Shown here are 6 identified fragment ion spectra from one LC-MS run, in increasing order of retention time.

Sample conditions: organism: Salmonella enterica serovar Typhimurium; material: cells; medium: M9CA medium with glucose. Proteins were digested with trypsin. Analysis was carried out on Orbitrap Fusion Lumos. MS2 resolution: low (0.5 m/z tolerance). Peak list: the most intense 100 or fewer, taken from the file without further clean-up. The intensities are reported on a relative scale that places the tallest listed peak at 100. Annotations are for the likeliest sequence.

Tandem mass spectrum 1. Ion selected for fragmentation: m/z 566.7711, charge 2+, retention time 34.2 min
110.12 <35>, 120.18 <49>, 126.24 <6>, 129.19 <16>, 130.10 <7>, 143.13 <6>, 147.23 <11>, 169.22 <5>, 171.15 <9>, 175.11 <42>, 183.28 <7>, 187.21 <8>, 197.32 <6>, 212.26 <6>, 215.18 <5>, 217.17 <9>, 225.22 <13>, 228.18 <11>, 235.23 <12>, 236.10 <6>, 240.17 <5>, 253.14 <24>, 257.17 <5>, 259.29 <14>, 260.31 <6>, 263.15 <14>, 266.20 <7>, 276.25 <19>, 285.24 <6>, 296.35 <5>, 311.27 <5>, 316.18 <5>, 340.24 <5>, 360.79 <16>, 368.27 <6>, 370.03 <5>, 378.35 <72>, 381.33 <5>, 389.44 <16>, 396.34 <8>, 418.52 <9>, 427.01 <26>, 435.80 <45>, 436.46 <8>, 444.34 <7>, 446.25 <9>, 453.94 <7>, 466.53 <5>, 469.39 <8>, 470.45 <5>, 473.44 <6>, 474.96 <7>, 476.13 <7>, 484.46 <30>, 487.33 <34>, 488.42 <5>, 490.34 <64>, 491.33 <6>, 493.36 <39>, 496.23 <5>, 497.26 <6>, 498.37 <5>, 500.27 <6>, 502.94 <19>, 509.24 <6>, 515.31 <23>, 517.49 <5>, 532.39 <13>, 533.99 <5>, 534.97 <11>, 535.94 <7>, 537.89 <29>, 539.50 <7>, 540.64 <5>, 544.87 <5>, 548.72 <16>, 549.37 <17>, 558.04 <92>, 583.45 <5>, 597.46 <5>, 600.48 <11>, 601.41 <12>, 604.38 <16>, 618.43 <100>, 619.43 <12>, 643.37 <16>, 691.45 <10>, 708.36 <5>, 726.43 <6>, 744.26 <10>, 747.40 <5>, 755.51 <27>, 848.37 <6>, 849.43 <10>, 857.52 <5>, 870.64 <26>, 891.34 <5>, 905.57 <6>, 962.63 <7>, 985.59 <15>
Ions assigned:
m/z 175.11: y1
m/z 276.25: y2
m/z 389.44: y3
m/z 490.34: y4
m/z 618.43: y5
m/z 755.51: y6
m/z 870.64: y7
m/z 435.80: y7++
m/z 985.59: y8
m/z 493.36: y8++
m/z 263.15: b2
m/z 515.31: b4
m/z 643.37: b5
m/z 744.26: b6
m/z 857.52: b7
m/z 259.29: y2-NH3
m/z 473.44: y4-NH3
m/z 600.48: y5-H2O
m/z 601.41: y5-NH3
m/z 497.26: b4-H2O
m/z 726.43: b6-H2O
m/z 235.23: a2
m/z 378.35: y6++ or b3
m/z 558.04: prec-H2O++
m/z 110.12: Imm-H
m/z 491.33: y4 iso1
m/z 619.43: y5 iso1
Hits:
* FDDHQTITR (prob. 0.99)
Mods: none

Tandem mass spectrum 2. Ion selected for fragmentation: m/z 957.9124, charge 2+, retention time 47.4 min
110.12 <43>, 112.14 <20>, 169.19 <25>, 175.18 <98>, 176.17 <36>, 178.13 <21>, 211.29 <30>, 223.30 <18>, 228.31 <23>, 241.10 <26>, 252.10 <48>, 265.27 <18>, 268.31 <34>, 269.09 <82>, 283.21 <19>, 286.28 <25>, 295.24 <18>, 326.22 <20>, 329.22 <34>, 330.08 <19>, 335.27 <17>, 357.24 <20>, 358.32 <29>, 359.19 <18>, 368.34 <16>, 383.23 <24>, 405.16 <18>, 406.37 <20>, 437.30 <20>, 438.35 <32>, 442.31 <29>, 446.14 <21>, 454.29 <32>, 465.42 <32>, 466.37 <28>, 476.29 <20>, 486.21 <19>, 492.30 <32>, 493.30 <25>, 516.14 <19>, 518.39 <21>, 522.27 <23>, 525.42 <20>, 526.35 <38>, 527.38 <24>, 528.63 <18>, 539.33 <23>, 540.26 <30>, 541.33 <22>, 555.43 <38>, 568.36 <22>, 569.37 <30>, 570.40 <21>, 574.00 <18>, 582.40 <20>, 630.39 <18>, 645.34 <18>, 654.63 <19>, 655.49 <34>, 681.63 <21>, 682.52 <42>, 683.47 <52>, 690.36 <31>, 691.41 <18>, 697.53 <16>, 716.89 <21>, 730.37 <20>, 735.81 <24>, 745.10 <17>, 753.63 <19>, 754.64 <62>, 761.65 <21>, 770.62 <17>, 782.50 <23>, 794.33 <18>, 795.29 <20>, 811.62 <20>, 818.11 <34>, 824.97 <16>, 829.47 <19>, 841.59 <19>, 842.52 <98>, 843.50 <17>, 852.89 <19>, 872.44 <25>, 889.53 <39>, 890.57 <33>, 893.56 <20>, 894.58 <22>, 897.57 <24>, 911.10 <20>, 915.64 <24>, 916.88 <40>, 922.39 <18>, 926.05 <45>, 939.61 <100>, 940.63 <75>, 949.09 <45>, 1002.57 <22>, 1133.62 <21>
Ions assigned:
m/z 175.18: y1
m/z 335.27: y2
m/z 690.36: y5
m/z 889.53: y8
m/z 1002.57: y9
m/z 1133.62: y10
m/z 269.09: b2
m/z 326.22: b3
m/z 383.23: b4
m/z 454.29: b5
m/z 582.40: b6
m/z 782.50: b8
m/z 872.44: y8-NH3
m/z 241.10: a2
m/z 949.09: prec-H2O++
m/z 110.12: Imm-H
m/z 691.41: y5 iso1
Hits:
* MHGGAQAEMIAGAPEEC(cam)R (prob. 0.99)
Mods: carbamidomethylation on C17

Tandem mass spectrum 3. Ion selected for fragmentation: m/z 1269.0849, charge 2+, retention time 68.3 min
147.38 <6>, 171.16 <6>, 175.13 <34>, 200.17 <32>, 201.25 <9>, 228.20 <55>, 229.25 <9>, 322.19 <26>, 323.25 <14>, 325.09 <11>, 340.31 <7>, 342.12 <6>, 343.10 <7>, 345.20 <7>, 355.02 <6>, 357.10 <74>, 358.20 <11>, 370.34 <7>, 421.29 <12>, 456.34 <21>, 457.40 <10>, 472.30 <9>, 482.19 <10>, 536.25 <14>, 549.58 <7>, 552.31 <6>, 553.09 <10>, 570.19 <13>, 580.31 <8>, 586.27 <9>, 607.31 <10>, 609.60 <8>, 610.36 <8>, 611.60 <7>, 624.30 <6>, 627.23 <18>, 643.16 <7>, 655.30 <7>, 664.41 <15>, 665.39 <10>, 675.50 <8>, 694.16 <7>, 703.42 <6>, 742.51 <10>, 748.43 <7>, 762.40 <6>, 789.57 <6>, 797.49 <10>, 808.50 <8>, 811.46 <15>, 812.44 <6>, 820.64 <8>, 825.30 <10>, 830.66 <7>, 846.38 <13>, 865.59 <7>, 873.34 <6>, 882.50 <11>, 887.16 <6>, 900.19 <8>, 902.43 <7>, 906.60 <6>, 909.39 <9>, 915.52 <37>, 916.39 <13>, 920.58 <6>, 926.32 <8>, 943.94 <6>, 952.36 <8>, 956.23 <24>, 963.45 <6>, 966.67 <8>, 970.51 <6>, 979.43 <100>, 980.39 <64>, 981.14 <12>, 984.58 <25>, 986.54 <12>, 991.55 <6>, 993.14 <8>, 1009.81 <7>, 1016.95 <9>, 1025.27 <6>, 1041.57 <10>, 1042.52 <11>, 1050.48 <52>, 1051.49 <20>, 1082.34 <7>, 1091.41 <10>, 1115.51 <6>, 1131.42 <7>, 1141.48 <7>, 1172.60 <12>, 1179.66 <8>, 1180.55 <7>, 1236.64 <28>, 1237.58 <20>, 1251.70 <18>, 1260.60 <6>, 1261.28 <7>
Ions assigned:
m/z 175.13: y1
m/z 322.19: y2
m/z 421.29: y3
m/z 536.25: y4
m/z 664.41: y5
m/z 811.46: y6
m/z 882.50: y7
m/z 979.43: y8
m/z 1050.48: y9
m/z 1179.66: y10
m/z 1236.64: y11
m/z 675.50: y12++
m/z 956.23: y17++
m/z 984.58: y18++
m/z 228.20: b2
m/z 357.10: b3
m/z 456.34: b4
m/z 570.19: b5
m/z 627.23: b6
m/z 825.30: b8
m/z 926.32: b9
m/z 1041.57: b10
m/z 340.31: b3-NH3
m/z 552.31: b5-H2O
m/z 553.09: b5-NH3
m/z 610.36: b6-NH3
m/z 808.50: b8-NH3
m/z 909.39: b9-NH3
m/z 200.17: a2
m/z 797.49: a8 or y14-H2O++
m/z 358.20: b3 iso1
m/z 812.44: y6 iso1
m/z 980.39: y8 iso1
m/z 1051.49: y9 iso1
m/z 1180.55: y10 iso1
m/z 1237.58: y11 iso1
Hits:
* NIEVNGPTTDM(ox)IGEAPAM(ox)QDVFR (prob. 0.99)
Mods: oxidation on M11 and oxidation on M18

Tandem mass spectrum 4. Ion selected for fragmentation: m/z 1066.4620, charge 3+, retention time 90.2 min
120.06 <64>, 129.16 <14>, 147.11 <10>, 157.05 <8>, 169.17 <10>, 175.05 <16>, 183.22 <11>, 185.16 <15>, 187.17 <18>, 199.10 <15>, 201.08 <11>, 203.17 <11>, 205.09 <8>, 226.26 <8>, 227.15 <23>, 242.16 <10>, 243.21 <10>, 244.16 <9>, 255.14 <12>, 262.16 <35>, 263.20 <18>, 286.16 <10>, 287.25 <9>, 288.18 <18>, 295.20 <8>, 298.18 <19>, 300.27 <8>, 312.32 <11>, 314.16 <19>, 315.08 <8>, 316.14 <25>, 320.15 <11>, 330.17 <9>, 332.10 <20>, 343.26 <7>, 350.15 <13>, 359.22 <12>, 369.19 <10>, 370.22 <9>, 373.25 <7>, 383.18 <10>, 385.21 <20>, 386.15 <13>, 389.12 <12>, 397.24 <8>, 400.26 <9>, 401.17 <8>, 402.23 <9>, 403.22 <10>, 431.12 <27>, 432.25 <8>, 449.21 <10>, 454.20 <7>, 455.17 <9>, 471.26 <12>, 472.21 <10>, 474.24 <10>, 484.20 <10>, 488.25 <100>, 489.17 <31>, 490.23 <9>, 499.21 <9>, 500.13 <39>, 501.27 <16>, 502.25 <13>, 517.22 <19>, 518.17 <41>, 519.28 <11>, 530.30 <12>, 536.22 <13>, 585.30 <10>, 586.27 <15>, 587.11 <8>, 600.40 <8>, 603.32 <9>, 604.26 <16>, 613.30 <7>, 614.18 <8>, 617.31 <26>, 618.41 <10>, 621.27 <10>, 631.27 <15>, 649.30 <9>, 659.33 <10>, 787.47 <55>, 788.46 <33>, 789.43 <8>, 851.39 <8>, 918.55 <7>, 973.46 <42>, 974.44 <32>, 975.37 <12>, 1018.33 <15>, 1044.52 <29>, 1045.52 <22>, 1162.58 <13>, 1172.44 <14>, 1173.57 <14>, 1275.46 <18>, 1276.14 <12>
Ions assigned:
m/z 175.05: y1
m/z 262.16: y2
m/z 488.25: y4
m/z 617.31: y5
m/z 787.47: y7
m/z 973.46: y8
m/z 1044.52: y9
m/z 187.17: b2
m/z 449.21: b4
m/z 536.22: b5
m/z 649.30: b6
m/z 157.05: y1-H2O
m/z 373.25: y3-H2O
m/z 471.26: y4-NH3
m/z 600.40: y5-NH3
m/z 316.14: b3-H2O
m/z 431.12: b4-H2O
m/z 518.17: b5-H2O
m/z 621.27: a6
m/z 631.27: b6-H2O or y16+++
m/z 120.06: Imm-F
m/z 432.25: b4-H2O iso1
m/z 489.17: y4 iso1
m/z 519.28: b5-H2O iso1
m/z 618.41: y5 iso1
m/z 788.46: y7 iso1
m/z 974.44: y8 iso1
m/z 1045.52: y9 iso1
Hits:
* EGFDSLPESSEEEDDMLDKAWGLEPESR (prob. 0.90)
Mods: none

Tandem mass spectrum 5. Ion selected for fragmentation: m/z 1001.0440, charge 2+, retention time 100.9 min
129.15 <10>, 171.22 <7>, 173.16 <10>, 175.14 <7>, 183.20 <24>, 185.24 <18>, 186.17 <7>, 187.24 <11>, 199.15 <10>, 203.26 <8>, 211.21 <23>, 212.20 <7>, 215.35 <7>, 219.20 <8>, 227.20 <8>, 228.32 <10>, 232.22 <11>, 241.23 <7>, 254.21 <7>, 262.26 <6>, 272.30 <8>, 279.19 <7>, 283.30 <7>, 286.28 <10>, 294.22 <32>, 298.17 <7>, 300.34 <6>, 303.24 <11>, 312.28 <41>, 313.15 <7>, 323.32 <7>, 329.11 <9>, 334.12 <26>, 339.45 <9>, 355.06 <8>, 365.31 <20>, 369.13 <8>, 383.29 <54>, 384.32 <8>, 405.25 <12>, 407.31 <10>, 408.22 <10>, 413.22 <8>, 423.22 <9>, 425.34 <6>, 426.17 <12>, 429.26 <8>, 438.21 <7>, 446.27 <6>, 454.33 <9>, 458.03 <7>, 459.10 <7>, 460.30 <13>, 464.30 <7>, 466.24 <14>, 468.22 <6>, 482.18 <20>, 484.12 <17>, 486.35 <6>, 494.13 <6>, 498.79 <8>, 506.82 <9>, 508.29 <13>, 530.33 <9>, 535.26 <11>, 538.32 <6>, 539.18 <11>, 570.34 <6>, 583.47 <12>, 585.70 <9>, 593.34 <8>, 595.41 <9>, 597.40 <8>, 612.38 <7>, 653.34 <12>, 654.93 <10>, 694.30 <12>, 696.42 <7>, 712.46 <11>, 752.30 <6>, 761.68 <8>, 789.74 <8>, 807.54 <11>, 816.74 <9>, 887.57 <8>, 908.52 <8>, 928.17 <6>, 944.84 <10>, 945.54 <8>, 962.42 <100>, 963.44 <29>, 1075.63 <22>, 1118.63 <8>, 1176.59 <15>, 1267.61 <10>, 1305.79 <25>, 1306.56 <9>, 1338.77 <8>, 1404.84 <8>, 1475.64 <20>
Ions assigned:
m/z 175.14: y1
m/z 232.22: y2
m/z 539.18: y4
m/z 653.34: y5
m/z 752.30: y6
m/z 962.42: y8
m/z 1075.63: y9
m/z 538.32: y9++
m/z 1176.59: y10
m/z 1305.79: y11
m/z 1404.84: y12
m/z 1475.64: y13
m/z 944.84: y17++
m/z 312.28: b3
m/z 425.34: b4
m/z 597.40: b6
m/z 696.42: b7
m/z 945.54: y8-NH3
m/z 294.22: b3-H2O
m/z 407.31: b4-H2O
m/z 508.29: b5-H2O
m/z 807.54: b8-H2O
m/z 908.52: b9-H2O
m/z 1118.63: b11-H2O
m/z 187.24: a2
m/z 963.44: y8 iso1
Hits:
* ITPLTAVETLPLVNC(cam)FGR (prob. 0.98)
Mods: carbamidomethylation on C15

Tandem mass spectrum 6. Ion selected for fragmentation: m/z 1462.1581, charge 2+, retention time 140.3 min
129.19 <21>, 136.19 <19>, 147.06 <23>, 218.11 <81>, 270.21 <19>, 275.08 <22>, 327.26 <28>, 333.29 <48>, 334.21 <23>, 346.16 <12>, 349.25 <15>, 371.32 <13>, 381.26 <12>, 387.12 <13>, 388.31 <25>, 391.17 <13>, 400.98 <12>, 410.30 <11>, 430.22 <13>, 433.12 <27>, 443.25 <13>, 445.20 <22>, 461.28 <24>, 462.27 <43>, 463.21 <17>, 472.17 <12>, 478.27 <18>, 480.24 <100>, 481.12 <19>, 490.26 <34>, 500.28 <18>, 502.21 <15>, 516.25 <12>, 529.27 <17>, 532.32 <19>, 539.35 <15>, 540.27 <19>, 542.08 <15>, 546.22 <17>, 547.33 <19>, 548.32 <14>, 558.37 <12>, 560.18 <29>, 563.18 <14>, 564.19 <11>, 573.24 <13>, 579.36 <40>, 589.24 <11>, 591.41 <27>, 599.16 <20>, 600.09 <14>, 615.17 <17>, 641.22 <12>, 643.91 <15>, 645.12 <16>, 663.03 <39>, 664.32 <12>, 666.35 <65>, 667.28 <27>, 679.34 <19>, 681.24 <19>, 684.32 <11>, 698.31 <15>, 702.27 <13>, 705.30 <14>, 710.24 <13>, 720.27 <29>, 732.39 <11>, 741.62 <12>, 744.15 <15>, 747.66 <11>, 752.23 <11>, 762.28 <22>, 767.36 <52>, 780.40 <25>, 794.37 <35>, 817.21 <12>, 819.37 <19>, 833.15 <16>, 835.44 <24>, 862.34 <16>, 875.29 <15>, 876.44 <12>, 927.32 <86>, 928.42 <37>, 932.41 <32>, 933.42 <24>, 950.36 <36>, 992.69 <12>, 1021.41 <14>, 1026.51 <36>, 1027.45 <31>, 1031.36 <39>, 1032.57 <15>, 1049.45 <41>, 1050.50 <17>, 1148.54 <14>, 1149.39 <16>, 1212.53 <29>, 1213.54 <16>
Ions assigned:
m/z 147.06: y1
m/z 780.40: y7
m/z 478.27: b4
m/z 591.41: b5
m/z 720.27: b6
m/z 835.44: b7
m/z 950.36: b8
m/z 1212.53: b10
m/z 391.17: y3-H2O
m/z 461.28: b4-NH3
m/z 573.24: b5-H2O
m/z 702.27: b6-H2O
m/z 817.21: b7-H2O
m/z 932.41: b8-H2O
m/z 136.19: Imm-Y
m/z 1213.54: b10 iso1
Hits:
* VNTYIEDDDFDM(ox)VSQEILLNGSFDK (prob. 0.90)
Mods: oxidation on M12